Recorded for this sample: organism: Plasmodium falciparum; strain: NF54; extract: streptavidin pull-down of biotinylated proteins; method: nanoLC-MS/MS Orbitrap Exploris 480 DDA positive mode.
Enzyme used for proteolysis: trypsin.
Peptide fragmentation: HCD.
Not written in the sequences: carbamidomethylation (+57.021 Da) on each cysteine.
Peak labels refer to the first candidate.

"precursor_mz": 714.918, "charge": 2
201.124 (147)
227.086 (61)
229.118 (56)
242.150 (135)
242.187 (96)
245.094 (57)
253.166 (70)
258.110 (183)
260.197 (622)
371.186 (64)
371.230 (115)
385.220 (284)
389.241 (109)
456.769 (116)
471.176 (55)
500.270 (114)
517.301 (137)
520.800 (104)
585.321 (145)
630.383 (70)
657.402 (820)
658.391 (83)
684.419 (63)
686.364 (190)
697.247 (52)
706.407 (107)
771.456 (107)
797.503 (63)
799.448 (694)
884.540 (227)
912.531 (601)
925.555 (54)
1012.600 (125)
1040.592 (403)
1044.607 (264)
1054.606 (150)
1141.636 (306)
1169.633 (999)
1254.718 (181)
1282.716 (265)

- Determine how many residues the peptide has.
  Peptide length = 12 residues.

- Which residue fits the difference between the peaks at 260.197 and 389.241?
  Between the peaks lies a gap of 129.044, matching glutamate (E), for which the residue mass is 129.043.

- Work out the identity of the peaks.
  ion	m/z
y(2)	260.197
y(3)	389.241
y(4)	517.301
y(5)	630.383
y(9)	1044.607
y(11)^2+	657.402
b(2)	229.118
b(3)	385.220
b(6)	686.364
b(7)	799.448
b(8)	912.531
b(8)^2+	456.769
b(9)	1040.592
b(9)^2+	520.800
b(10)	1169.633
b(10)^2+	585.321
b(11)	1282.716
y(2)-18	242.187
y(3)-18	371.230
y(4)-17	500.270
a(2)	201.124
a(7)	771.456
a(8)	884.540
a(9)	1012.600
a(10)	1141.636
a(11)	1254.718
parent-17^2+	706.407
int(IQ)	242.150
int(QE)	258.110

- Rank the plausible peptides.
  DLRPGFIIQELK - high

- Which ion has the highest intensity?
  The ion b(10) accounts for m/z 1169.633: the first 10 residues (DLRPGFIIQE), charge 1+.

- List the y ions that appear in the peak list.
  y2, y3, y4, y5, y9 and y11.